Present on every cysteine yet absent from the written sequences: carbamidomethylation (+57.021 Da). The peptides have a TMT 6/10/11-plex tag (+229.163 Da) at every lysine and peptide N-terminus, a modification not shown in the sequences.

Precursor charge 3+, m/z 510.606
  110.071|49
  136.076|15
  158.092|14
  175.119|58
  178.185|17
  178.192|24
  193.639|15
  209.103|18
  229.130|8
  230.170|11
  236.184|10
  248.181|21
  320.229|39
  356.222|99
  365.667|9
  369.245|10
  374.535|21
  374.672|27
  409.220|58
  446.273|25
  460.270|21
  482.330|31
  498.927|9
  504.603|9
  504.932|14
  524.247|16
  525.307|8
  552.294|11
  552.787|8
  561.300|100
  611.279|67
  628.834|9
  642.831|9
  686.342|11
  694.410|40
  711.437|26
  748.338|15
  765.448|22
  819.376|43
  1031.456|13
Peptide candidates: {"RLPDAHSDYAR": "near certain"}
PTMs: only the fixed ones; Elemental formula: C63[13C]4H105N20[15N]O20; Monoisotopic mass: 1528.7949 Da; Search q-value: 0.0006; Source protein: RNA-binding protein 14 (RBM14, Q96PK6); Organism: Homo sapiens; Residues the ladder does not order: P3-D4
Annotated peaks:
  110.071 imm(H)
  136.076 imm(Y)
  158.092 y1-NH3
  175.119 y1
  193.639 b1++
  209.103 int AH
  229.130 y2-NH3
  230.170 intact tag
  356.222 b4++
  365.667 y6-H2O++
  374.672 y6++
  409.220 y3
  460.270 b6++
  482.330 b2-NH3
  504.603 precursor-H2O+++
  504.932 precursor-NH3+++
  524.247 y4
  552.294 b8-H2O++
  552.787 b8-NH3++
  561.300 b8++
  611.279 y5
  642.831 b9++
  694.410 b4-NH3
  711.437 b4
  748.338 y6
  765.448 b5-NH3
  819.376 y7
  1031.456 y9

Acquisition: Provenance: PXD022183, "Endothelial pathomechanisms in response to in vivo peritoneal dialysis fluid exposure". Source organism: Homo sapiens. Proteins were digested with trypsin. The instrument in this experiment was Q Exactive; ions were fragmented by HCD.